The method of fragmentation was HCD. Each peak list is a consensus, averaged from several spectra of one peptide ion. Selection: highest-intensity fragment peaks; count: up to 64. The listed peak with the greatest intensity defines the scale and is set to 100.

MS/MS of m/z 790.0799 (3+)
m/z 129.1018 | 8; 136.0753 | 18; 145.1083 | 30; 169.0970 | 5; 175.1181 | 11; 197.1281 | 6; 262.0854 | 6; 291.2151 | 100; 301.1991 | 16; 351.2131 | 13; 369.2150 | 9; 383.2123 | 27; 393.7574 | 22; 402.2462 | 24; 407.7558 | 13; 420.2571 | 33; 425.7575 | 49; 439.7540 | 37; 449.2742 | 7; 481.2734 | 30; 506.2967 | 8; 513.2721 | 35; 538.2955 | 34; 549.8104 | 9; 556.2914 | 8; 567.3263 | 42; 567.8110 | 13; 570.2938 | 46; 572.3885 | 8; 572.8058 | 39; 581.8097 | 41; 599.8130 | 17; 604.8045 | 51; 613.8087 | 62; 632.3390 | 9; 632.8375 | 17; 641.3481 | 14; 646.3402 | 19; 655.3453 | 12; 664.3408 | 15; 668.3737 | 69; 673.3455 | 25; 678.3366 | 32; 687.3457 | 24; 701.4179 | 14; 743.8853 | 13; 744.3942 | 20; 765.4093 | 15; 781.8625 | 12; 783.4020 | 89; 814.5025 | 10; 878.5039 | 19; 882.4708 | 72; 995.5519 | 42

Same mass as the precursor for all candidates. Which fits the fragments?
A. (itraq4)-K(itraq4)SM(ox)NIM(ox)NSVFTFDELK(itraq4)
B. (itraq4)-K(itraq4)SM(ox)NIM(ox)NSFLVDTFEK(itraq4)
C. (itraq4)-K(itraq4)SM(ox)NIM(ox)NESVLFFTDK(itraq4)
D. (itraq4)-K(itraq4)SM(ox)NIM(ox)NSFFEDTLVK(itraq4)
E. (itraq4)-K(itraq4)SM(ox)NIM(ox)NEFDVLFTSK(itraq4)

Result: B, (itraq4)-K(itraq4)SM(ox)NIM(ox)NSFLVDTFEK(itraq4). Counting the matched b and y ions gives 8 for A, 15 for B, 8 for C, 10 for D and 7 for E.

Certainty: almost certain
Assignments: 145.11 tag ion, 262.09 M(ox)N internal, 291.22 y1, 383.21 b4^2, 402.25 y2-H2O, 420.26 y2, 439.75 b5^2, 513.27 b6^2, 567.33 y3, 570.29 b7^2, 604.80 b8-H2O^2, 613.81 b8^2, 668.37 y4, 678.34 b9-H2O^2, 687.35 b9^2, 701.42 b4-CH4SO, 743.89 b10^2, 744.39 b10^2 iso1, 783.40 y5, 814.50 b5-CH4SO, 878.50 b5, 882.47 y6, 995.55 y7